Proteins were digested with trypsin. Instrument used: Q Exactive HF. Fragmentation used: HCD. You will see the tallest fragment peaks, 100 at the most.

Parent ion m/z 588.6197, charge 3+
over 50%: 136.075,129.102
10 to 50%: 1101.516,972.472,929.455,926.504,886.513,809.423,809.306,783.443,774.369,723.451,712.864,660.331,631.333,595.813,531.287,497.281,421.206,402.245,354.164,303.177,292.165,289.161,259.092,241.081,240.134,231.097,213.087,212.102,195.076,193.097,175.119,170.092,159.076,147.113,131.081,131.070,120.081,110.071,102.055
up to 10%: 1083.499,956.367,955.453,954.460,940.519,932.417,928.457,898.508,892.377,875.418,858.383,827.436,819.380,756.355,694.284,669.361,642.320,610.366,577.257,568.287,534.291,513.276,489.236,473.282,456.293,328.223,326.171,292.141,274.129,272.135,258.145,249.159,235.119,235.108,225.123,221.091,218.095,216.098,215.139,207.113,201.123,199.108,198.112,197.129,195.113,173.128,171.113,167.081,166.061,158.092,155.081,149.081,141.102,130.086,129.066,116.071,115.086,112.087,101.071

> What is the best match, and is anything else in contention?
1. EELYKEPTNEELNR 99%

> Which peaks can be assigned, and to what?
mz,ion
175.119,y1
289.161,y2
402.245,y3
531.287,y4
660.331,y5
774.369,y6
875.418,y7
972.472,y8
1101.516,y9
259.092,b2
158.092,y1-NH3
272.135,y2-NH3
513.276,y4-H2O
642.320,y5-H2O
756.355,y6-H2O
954.460,y8-H2O
955.453,y8-NH3
1083.499,y9-H2O
241.081,b2-H2O
354.164,b3-H2O
102.055,a1
231.097,a2
421.206,int. YKE
534.291,int. ELYK
112.087,immonium R-NH3
136.075,immonium Y

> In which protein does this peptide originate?
Nucleolar protein 6 (Nol6, Q8R5K4), residues 67 to 80.